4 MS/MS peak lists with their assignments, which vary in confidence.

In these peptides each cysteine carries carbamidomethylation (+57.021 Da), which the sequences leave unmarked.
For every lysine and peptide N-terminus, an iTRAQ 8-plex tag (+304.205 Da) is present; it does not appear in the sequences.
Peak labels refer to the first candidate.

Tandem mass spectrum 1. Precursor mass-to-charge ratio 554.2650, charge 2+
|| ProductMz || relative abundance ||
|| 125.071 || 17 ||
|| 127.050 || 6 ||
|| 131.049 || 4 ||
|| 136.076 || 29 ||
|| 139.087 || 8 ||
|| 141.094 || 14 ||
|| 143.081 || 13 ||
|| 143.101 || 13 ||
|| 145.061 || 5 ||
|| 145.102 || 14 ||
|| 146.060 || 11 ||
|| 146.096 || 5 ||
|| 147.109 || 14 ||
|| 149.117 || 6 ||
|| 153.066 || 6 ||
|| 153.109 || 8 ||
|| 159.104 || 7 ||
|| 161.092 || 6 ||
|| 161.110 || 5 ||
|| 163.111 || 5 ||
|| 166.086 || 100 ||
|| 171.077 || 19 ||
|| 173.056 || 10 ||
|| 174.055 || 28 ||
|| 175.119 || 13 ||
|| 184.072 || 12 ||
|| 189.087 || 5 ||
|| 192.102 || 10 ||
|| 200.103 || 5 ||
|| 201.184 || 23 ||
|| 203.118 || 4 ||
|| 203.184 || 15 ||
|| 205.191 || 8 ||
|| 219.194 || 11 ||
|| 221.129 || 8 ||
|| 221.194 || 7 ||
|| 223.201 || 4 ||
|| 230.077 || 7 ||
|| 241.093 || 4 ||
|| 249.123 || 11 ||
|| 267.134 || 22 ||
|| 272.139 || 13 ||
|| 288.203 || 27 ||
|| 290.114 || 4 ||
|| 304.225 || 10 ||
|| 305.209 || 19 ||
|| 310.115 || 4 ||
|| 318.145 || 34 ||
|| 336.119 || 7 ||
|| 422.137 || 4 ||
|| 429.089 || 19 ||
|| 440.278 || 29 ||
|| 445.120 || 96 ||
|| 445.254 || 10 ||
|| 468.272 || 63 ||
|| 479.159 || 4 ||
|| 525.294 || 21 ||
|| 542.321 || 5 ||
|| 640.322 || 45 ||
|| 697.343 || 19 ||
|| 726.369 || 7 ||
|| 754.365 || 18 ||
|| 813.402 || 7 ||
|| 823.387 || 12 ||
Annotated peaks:
y1	166.086
y2	267.134
b1	468.272
b2	525.294
b3	640.322
b4	697.343
b5	754.365
y2-H2O	249.123
b6-H2O	823.387
a1	440.278
a5	726.369
internal GDG	230.077
imm. Y	136.076
whole tag	305.209
Leading candidate: YGDGGSTF
Estimated probability: 99%
Mods: only the fixed ones
Bond coverage: 7 of 7
Source protein: Heterogeneous nuclear ribonucleoprotein H (Hnrnph1, Q8VHV7)
Neutral mass: 1106.515 Da
Residues whose order the peaks leave open: none

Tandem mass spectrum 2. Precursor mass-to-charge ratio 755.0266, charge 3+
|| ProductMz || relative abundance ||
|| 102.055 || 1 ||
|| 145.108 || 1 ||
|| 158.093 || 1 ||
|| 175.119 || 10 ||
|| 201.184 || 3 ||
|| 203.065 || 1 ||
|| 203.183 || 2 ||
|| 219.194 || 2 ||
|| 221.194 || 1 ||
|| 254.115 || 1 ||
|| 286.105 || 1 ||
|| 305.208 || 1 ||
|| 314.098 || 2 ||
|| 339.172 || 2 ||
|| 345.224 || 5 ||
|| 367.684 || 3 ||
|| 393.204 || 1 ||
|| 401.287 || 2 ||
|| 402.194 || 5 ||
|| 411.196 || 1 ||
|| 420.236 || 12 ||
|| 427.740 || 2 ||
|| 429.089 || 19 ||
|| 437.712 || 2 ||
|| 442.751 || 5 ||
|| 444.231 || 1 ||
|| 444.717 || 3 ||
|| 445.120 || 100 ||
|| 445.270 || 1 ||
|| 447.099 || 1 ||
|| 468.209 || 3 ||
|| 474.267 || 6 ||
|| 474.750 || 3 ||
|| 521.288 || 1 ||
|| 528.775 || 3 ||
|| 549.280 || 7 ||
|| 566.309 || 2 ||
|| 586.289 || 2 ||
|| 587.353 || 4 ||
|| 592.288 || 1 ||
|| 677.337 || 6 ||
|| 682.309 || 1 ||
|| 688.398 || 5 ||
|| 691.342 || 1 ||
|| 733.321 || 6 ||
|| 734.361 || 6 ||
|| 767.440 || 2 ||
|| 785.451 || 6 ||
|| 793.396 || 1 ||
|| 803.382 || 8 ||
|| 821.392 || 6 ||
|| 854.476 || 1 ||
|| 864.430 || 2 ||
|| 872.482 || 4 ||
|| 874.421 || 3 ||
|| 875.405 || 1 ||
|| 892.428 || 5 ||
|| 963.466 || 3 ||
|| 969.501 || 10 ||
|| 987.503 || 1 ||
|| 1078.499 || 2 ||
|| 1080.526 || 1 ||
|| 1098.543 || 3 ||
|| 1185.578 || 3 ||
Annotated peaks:
y1	175.119
y3	345.224
y4	474.267
y5	587.353
y6	688.398
y7	785.451
y8	872.482
y9	969.501
y10	1098.543
y11	1185.578
b1	420.236
b2	549.280
b3	677.337
b4	734.361
b5	821.392
b6	892.428
b7	963.466
b8	1078.499
y1-NH3	158.093
y7-H2O	767.440
y8-H2O	854.476
y8-H2O++	427.740
y10-H2O	1080.526
b5-H2O	803.382
b6-H2O	874.421
b6-NH3	875.405
a2	521.288
a5	793.396
a6	864.430
internal SED(-h2o)	314.098
imm. E	102.055
whole tag	305.208
Leading candidate: DEQGSAADSED(-h2o)SPTIEAVR
Estimated probability: 30%
Close rivals: DEQGSAADSE(-h2o)DSPTIEAVR, probability 30%; DEQGSAADSEDS(-h2o)PTIEAVR, probability 20%; DEQGSAADS(-h2o)EDSPTIEAVR, probability 10%
Same sequence; the site is what is uncertain.
Source protein: Delta-aminolevulinic acid dehydratase (Alad, P06214)
Neutral mass: 2262.058 Da

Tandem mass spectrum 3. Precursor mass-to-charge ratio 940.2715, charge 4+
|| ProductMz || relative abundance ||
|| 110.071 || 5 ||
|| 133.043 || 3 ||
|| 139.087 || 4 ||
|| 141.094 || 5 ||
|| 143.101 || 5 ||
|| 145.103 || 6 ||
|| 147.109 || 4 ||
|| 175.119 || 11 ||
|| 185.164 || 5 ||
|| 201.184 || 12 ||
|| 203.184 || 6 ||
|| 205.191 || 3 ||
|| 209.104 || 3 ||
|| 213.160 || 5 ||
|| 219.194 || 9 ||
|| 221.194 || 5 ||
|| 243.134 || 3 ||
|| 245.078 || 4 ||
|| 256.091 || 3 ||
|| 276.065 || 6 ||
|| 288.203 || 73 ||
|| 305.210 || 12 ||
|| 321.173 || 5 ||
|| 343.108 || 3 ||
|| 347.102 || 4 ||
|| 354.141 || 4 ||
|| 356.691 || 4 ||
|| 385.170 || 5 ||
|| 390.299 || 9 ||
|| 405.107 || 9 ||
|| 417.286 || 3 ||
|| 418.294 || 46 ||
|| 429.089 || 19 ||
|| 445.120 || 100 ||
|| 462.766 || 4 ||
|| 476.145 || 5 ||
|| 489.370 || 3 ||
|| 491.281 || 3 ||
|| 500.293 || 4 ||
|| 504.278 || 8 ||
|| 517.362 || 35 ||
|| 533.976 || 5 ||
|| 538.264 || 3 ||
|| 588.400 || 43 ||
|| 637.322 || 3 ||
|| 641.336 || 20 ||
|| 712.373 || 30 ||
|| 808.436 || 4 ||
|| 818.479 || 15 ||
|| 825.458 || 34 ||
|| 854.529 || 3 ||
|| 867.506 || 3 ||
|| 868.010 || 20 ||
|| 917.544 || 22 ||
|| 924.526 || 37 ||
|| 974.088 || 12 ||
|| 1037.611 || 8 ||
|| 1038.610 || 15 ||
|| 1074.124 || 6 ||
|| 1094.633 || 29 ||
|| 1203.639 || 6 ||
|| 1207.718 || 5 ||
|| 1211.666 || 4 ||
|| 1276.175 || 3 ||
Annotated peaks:
y1	175.119
y2	288.203
y4	504.278
y5	641.336
y5++	321.173
y6	712.373
y6++	356.691
y7	825.458
y8	924.526
y8++	462.766
y9	1037.611
y10	1094.633
y11	1207.718
b1	418.294
b2	517.362
b3	588.400
b10	1203.639
b11++	818.479
b12++	868.010
b13++	917.544
b14++	974.088
b15++	1038.610
b16++	1074.124
b18++	1211.666
b19++	1276.175
y7-NH3	808.436
a1	390.299
a2	489.370
internal VI-CO	185.164
internal AH	209.104
internal VI	213.160
internal IE	243.134
internal DE	245.078
internal CD	276.065
internal ACD	347.102
internal HTD	354.141
internal CDE	405.107
internal EACD	476.145
imm. H	110.071
imm. C(cam)	133.043
whole tag	305.210
Leading candidate: IVAPSGSTADKVVIEACDELGIVLAHTDLR
Estimated probability: 99%
Mods: only the fixed ones
Bond coverage: 21 of 29
Source protein: Bifunctional purine biosynthesis protein ATIC (Atic, O35567)
Neutral mass: 3757.057 Da
Residues whose order the peaks leave open: P4-D10, C17-D18, T27-D28

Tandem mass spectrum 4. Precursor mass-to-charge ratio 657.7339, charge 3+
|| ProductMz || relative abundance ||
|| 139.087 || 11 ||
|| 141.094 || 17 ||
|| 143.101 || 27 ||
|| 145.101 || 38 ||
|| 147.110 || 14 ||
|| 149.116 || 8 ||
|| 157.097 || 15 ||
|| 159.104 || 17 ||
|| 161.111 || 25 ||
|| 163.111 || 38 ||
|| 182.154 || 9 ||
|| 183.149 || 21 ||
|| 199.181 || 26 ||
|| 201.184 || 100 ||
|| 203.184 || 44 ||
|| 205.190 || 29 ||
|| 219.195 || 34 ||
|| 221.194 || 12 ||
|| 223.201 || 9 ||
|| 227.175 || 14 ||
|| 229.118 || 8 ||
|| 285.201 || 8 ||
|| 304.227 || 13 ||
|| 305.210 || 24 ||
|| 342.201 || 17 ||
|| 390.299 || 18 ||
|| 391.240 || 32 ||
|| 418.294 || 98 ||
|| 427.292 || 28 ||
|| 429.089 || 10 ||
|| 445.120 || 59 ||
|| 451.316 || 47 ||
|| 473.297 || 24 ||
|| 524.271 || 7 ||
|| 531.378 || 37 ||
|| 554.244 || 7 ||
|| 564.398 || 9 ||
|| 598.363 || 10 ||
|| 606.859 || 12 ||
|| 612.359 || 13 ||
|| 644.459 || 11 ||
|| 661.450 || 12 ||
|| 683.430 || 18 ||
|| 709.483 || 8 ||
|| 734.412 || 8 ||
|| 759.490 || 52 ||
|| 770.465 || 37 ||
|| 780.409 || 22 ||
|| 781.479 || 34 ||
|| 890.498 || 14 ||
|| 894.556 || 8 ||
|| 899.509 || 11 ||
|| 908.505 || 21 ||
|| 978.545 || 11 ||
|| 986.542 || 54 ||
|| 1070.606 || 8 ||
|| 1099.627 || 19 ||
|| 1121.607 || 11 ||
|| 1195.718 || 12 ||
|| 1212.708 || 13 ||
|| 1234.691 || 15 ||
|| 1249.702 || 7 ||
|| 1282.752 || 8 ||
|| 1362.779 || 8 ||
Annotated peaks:
y1	451.316
y2	564.398
y3	661.450
y5	899.509
y6	986.542
y7	1099.627
y8	1212.708
y8++	606.859
b1	418.294
b2	531.378
b3	644.459
b4	759.490
a1	390.299
internal ILD	342.201
whole tag	305.210
Leading candidate: IILDLISESPIK + a sodium ion in place of a proton (+21.982 Da) (site open)
Estimated probability: 90%
Neutral mass: 1970.180 Da

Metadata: The sample is from Rattus rattus. Peptides were generated by digestion with trypsin. The spectra come from LTQ Orbitrap Velos, and fragmentation was by HCD.